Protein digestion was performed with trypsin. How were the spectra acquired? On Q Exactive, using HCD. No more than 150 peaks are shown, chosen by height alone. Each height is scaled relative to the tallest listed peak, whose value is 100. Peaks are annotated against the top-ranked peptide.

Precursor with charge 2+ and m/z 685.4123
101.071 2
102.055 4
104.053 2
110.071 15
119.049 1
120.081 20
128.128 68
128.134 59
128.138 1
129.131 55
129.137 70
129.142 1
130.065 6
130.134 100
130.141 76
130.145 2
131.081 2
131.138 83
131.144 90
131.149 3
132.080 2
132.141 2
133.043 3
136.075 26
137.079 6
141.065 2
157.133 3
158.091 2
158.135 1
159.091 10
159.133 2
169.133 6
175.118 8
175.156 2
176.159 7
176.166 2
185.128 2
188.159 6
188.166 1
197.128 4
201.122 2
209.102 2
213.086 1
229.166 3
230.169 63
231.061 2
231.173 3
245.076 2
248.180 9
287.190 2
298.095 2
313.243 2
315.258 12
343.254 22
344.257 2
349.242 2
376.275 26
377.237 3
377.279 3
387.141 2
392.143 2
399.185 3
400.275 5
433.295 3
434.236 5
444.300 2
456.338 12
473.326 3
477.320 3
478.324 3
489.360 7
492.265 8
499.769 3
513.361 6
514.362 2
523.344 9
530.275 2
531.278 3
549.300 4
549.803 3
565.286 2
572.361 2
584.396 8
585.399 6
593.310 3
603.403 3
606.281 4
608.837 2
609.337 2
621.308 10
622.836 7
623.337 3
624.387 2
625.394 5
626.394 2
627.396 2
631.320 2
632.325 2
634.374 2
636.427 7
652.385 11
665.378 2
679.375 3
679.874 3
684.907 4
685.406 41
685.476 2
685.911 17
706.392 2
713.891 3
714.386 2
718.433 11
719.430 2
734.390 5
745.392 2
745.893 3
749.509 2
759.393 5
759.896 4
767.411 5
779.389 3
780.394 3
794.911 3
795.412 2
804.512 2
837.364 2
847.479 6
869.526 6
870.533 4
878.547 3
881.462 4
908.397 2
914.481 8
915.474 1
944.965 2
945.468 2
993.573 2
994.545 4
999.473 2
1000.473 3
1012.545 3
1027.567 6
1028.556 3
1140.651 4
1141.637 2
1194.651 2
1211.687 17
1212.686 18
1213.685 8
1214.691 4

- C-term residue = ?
  Lysine [K].

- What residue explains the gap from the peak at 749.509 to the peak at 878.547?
  Delta = 129.038; match: glutamate (E) (residue mass 129.043).

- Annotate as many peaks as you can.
  102.055 is imm E, 120.081 is imm F, 128.128 is reporter ion, 128.134 is reporter ion, 128.138 is reporter ion, 129.131 is reporter ion, 129.137 is reporter ion, 129.142 is reporter ion, 130.134 is reporter ion, 130.141 is reporter ion, 130.145 is reporter ion, 131.138 is reporter ion, 131.144 is reporter ion, 131.149 is reporter ion, 230.169 is tag ion, 231.173 is tag ion isotope, 349.242 is a1, 376.275 is y1, 377.237 is b1, 377.279 is y1 isotope, 489.360 is y2, 492.265 is b2, 593.310 is a3, 621.308 is b3, 636.427 is y3, 685.406 is precursor++, 685.911 is precursor++ isotope, 706.392 is a4, 734.390 is b4, 749.509 is y4, 878.547 is y5, 881.462 is b5, 993.573 is y6, 994.545 is b6

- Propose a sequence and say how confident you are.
  1. [TMT6plex]-FDEIFLK[TMT6plex]	0.99

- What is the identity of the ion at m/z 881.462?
  What appears at m/z 881.462 is b5, namely the first 5 residues (FDEIF), charge 1+.

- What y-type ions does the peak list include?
  y1, y2, y3, y4, y5 and y6.

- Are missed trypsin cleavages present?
  Zero missed sites.

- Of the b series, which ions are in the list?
  b1, b2, b3, b4, b5 and b6.